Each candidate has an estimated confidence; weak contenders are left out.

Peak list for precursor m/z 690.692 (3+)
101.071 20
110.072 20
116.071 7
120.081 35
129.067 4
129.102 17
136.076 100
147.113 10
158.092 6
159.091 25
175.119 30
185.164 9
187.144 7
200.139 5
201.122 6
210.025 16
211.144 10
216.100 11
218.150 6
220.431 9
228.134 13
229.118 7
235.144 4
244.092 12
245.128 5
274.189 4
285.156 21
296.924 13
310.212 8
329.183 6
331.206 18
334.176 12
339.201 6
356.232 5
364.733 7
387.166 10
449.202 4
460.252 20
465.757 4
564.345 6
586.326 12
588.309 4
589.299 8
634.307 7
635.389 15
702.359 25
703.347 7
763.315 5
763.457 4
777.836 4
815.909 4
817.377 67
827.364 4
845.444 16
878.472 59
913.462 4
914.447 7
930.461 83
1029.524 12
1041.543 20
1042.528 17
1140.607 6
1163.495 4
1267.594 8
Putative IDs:
1. VLHTLAQDYVIDNQEGVR (99%)
Elemental formula: C90H144N26O30
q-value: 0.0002
Measured neutral mass: 2069.054 Da
Fragment ions: [(101.071, "imm Q"), (110.072, "imm H"), (136.076, "imm Y"), (158.092, "y1-NH3"), (175.119, "y1"), (185.164, "a2"), (201.122, "int(ID-CO)"), (216.100, "int(QD-CO)"), (229.118, "int(ID)"), (244.092, "int(QD)"), (274.189, "y2"), (331.206, "y3"), (460.252, "y4"), (564.345, "b5"), (588.309, "y5"), (635.389, "b6"), (702.359, "y6"), (763.457, "b7"), (817.377, "y7"), (878.472, "b8"), (930.461, "y8"), (1029.524, "y9"), (1041.543, "b9"), (1140.607, "b10")]

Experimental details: Digestion: trypsin. Spectrometer: Orbitrap Fusion. The software merged each recognised isotope cluster into one peak at charge 1.